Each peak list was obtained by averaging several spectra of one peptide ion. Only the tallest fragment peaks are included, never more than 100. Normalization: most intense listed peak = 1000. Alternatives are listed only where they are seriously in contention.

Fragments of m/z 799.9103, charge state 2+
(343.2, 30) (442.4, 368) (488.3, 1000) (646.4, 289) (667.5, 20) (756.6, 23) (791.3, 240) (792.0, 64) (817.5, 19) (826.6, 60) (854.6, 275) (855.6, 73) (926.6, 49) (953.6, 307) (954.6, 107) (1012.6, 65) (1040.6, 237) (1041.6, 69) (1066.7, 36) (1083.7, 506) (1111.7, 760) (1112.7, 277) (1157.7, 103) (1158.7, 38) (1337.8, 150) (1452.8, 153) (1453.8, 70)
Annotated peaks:
- 442.4: b4
- 488.3: y4
- 646.4: y6
- 667.5: b7-NH3
- 791.3: precursor-H2O++
- 826.6: a9
- 854.6: b9
- 855.6: b9 isotope
- 953.6: b10
- 954.6: b10 isotope
- 1012.6: a11
- 1040.6: b11
- 1041.6: b11 isotope
- 1083.7: a12
- 1111.7: b12
- 1112.7: b12 isotope
- 1157.7: y12
- 1158.7: y12 isotope
- 1337.8: b14
- 1452.8: b15
- 1453.8: b15 isotope
Assignment: RAVDNGAVAVSAPEDK (confidence 0.90)
Calculated monoisotopic mass: 1597.8060 Da
Explained intensity: 96%
Backbone bonds with an ion: 7 of 15

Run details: Sample organism: Zea mays. Fragmentation | HCD. The fragment scans are low resolution (about ±0.5 m/z).